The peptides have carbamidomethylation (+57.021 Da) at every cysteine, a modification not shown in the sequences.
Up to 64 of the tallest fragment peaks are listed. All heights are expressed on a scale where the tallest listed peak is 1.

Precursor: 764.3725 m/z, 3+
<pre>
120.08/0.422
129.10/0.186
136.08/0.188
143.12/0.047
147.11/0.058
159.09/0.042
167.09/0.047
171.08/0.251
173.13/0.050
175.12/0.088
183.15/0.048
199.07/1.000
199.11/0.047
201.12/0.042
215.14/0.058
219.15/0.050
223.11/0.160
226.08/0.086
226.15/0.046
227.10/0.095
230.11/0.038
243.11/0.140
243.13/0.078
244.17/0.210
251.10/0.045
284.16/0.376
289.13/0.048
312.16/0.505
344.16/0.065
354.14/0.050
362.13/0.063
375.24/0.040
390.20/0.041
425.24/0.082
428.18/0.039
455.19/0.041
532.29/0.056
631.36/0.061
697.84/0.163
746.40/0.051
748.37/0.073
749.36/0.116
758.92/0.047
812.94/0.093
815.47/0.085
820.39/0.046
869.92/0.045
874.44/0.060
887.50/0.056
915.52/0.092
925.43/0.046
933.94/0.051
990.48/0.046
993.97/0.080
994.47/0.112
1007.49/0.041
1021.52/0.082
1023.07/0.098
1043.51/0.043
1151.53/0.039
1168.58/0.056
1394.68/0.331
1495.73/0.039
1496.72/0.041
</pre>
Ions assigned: 147.11 y1, 244.17 y2, 532.29 y4, 631.36 y5, 874.44 y7, 1021.52 y8, 1168.58 y9, 1394.68 y11, 697.84 y11^2, 1495.73 y12, 748.37 y12^2, 933.94 y15^2, 990.48 y16^2, 199.07 b2, 312.16 b3, 425.24 b4, 994.47 b9, 129.10 y1-H2O, 226.15 y2-H2O, 925.43 y15-NH3^2, 171.08 a2, 284.16 a3, 199.11 internal TP, 215.14 internal LE-CO, 227.10 internal PE, 230.11 internal QT, 243.11 internal NQ, 243.13 internal LE, 289.13 internal CK, 344.16 internal NQT, 120.08 Imm-F
Top hit: (+26.02)-DGLLENQTPEFFQDVCKPK
Probability: 0.85
Mods: an acetaldehyde adduct on the N-terminus | Theoretical neutral mass: 2290.0940 Da | Cleavages seen: 13 of 18 | Species: Homo sapiens | Measured neutral mass: 2290.096 Da | Order not fixed by the main ion series: D1-G2, E5-Q7, Q13-D14, C16-K17

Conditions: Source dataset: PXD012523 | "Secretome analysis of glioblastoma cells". Species of origin: Homo sapiens. Sample conditions: strain: LN308 glioblastoma cell line; material: conditioned medium (secretome); medium: serum-free DMEM; extract: ethanol-precipitated proteins, tryptic digest. Protein digestion was performed with trypsin. Instrument: Q Exactive; fragmentation: HCD.